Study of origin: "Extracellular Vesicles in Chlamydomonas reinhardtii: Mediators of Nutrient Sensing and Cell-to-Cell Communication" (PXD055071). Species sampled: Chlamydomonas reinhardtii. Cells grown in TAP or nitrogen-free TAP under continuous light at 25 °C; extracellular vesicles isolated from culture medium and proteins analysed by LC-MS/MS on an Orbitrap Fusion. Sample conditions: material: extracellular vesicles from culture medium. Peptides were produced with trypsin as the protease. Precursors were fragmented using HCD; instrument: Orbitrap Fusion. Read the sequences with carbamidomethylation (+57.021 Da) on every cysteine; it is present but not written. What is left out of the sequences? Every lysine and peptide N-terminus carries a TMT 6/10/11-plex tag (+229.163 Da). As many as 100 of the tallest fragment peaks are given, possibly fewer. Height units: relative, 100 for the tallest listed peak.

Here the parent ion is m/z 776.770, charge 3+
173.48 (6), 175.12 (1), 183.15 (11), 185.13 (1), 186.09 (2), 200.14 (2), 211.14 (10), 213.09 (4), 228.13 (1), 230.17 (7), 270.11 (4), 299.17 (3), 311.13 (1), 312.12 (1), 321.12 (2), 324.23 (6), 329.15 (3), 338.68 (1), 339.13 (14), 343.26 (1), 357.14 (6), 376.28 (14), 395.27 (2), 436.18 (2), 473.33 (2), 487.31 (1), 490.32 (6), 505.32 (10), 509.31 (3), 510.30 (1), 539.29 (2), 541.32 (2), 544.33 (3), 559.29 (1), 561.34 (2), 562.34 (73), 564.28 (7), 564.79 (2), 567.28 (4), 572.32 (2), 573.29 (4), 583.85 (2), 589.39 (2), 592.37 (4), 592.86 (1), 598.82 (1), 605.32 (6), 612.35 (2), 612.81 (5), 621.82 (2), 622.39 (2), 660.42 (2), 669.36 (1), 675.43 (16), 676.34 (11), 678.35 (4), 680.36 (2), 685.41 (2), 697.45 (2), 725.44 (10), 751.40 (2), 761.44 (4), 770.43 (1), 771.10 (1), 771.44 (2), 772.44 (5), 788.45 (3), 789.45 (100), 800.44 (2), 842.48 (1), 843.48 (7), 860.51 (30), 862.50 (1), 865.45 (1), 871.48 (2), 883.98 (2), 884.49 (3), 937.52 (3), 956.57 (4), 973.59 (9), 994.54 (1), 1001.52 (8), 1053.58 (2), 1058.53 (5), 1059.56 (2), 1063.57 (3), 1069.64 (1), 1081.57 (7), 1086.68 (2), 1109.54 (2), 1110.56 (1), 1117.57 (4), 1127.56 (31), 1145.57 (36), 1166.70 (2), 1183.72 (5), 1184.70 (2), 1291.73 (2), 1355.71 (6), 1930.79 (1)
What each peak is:
internal LP-CO: 183.15
internal AL: 185.13
internal AN: 186.09
internal NI-CO: 200.14
internal LP: 211.14
internal PD: 213.09
internal NI: 228.13
cleaved tag: 230.17
internal PDG: 270.11
internal LAN: 299.17
internal PLL: 324.23
b1: 343.26
internal PDGS: 357.14
y1: 376.28
internal PLLA: 395.27
y7 2+: 487.31
y2: 505.32
internal PLLAN: 509.31
b3-CH4SO: 541.32
y3-H2O: 544.33
y3: 562.34
internal PDGSPL: 567.28
y9-NH3 2+: 583.85
y9 2+: 592.37
b3: 605.32
b4-CH4SO: 612.35
internal PLLANI: 622.39
y4: 675.43
b5-CH4SO: 725.44
y13-H2O 2+: 761.44
y13 2+: 770.43
parent-NH3 3+: 771.10
b5-H2O: 771.44
y5-NH3: 772.44
b5: 789.45
y6-H2O: 842.48
y6-NH3: 843.48
y6: 860.51
y15 2+: 862.50
b7-CH4SO: 937.52
y7-NH3: 956.57
y7: 973.59
b8-CH4SO: 994.54
b7: 1001.52
b8: 1058.53
y8-NH3: 1069.64
b9-CH4SO: 1081.57
y8: 1086.68
a9: 1117.57
b9-H2O: 1127.56
b9: 1145.57
y9-NH3: 1166.70
y9: 1183.72
b11: 1355.71
Best candidate: LM(+15.99)DALPDGSPLLANIGEK
Chance of being right: 99%
Mods: oxidation on M2
Bond coverage: 13 of 17
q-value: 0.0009
Taxon: Chlamydomonas reinhardtii
Precursor neutral mass: 2327.288 Da
Order not fixed by the main ion series: M2-D3, A4-L5, P6-D7, A13-N14